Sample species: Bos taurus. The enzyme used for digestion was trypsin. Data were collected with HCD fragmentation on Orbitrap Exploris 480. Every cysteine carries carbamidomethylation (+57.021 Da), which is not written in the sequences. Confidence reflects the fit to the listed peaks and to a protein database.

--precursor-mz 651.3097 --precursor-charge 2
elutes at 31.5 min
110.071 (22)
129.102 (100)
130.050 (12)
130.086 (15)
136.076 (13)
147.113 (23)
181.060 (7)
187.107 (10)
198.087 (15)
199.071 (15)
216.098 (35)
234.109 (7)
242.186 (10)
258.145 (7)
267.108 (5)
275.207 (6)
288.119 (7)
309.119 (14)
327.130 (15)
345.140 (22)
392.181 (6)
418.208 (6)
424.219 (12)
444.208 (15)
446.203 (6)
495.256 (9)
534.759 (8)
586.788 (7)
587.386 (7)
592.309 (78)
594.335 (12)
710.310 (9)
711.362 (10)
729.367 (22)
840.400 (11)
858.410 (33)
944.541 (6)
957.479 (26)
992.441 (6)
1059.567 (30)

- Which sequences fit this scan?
  [Acetyl]-SSQVEHPAGGYK (0.99)

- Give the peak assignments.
  110.071 immonium H | 129.102 y1-18 | 130.050 b1 | 130.086 y1-17 | 136.076 immonium Y | 147.113 y1 | 198.087 int(SQ-18) | 199.071 b2-18 | 216.098 int(SQ) | 267.108 int(EH) | 327.130 b3-18 | 345.140 b3 | 424.219 y4 | 444.208 b4 | 446.203 int(PAGGY) | 495.256 y5 | 534.759 y10-17^2 | 586.788 y11^2 | 592.309 y6 | 710.310 b6 | 729.367 y7 | 840.400 y8-18 | 858.410 y8 | 957.479 y9 | 992.441 b10

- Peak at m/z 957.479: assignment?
  You are looking at y9 at m/z 957.479, which corresponds to the last 9 residues (VEHPAGGYK), charge 1+.

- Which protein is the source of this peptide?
  Retinoid isomerohydrolase (RPE65, Q28175), residues 2 to 13.

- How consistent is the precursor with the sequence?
  The theoretical m/z is 651.3097, which gives an error of +0.1 ppm.